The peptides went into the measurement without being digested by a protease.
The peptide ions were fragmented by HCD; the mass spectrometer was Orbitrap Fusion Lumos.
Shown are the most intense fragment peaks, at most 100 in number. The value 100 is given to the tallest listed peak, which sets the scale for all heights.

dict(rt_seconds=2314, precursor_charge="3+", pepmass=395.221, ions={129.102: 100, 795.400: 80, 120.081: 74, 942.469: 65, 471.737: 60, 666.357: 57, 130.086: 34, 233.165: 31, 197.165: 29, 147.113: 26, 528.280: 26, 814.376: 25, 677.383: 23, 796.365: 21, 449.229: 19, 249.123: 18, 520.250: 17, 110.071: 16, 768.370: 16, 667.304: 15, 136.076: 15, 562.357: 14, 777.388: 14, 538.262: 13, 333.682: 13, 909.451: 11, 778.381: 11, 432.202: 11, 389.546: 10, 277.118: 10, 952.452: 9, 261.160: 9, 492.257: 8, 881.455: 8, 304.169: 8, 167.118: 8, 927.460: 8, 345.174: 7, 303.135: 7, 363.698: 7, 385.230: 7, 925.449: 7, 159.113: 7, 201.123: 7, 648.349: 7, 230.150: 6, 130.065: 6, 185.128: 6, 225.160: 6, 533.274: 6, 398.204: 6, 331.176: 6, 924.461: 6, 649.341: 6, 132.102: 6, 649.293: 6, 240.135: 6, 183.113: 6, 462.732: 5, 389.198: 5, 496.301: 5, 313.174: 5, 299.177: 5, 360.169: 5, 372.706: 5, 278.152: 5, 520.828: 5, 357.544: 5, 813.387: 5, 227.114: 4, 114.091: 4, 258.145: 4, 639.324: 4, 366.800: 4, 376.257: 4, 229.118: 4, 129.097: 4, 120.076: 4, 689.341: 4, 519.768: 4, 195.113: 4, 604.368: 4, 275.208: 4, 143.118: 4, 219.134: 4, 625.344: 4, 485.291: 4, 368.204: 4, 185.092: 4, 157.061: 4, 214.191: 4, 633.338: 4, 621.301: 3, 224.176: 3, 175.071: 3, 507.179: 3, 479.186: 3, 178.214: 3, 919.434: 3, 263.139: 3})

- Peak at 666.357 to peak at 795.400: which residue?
  The gap comes to 129.043. The residue that fits is glutamate (E), residue mass 129.043.

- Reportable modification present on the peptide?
  No reportable modification.

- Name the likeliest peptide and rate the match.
  KIFESRFEK
Posterior probability: 0.99

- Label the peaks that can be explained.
  y1 (147.11); y5 (666.36); y5^2 (333.68); y6 (795.40); y6^2 (398.20); y7 (942.47); y7^2 (471.74); y8^2 (528.28); y1-H2O (129.10); y1-NH3 (130.09); y2-H2O (258.15); y5-H2O (648.35); y6-H2O (777.39); y6-NH3 (778.38); y6-H2O^2 (389.20); y7-H2O (924.46); y7-NH3 (925.45); y7-H2O^2 (462.73); y8-NH3^2 (519.77); b2-H2O (224.18); b2-NH3 (225.16); b6-NH3^2 (372.71); a2 (214.19); parent-NH3^3 (389.55); int IF-CO (233.17); int FE-CO (249.12); int IF (261.16); int FE (277.12); int FESR (520.25); Imm-F (120.08)

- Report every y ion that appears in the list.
  y1, y5, y6, y7 and y8.

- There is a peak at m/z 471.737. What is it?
  That peak, m/z 471.737, is y7^2: the last 7 residues (FESRFEK), charge 2+.

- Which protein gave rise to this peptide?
  Small subunit processome component 20 homolog (UTP20, O75691), residues 391 to 399.